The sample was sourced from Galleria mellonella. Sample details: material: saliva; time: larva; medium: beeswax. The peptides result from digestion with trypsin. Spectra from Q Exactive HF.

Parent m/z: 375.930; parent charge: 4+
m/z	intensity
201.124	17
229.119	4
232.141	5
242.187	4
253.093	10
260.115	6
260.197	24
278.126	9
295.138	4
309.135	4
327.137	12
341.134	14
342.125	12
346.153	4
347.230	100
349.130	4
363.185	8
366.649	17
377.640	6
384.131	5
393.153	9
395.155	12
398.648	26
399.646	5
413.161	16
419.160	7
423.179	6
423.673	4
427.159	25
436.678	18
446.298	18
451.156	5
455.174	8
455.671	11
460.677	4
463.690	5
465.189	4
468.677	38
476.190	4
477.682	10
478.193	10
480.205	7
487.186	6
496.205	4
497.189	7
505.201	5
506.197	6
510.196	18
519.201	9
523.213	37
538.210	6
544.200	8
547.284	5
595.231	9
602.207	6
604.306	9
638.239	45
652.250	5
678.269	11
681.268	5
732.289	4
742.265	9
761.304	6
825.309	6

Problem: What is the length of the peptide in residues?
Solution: A total of 14 residues.

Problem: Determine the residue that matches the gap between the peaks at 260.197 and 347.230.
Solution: The step is 87.033; serine (S) has residue mass 87.032 and matches it.

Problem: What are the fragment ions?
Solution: {"347.23": "y3", "468.68": "b9-H2O++", "398.65": "b7++", "427.16": "b8++", "260.20": "y2", "446.30": "y4", "201.12": "internal-TV", "413.16": "b4", "341.13": "b6++", "395.16": "b4-H2O", "342.13": "b3", "253.09": "internal-HD", "477.68": "b9++", "278.13": "b3-CH4SO", "519.20": "b10-H2O++", "455.17": "internal-AMHD", "544.20": "b5", "480.21": "b5-CH4SO", "732.29": "b7-CH4SO", "242.19": "y2-H2O"}

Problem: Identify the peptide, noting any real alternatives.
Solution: {"GHM(+15.99)AMHDGTTVSLK": "98%"}

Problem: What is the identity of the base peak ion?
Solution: The ion at m/z 347.230 is y3, corresponding to the last 3 residues (SLK), charge 1+.

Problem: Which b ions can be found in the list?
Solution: b3, b4, b5, b6, b7, b8 and b9.

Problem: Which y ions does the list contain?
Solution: y2, y3 and y4.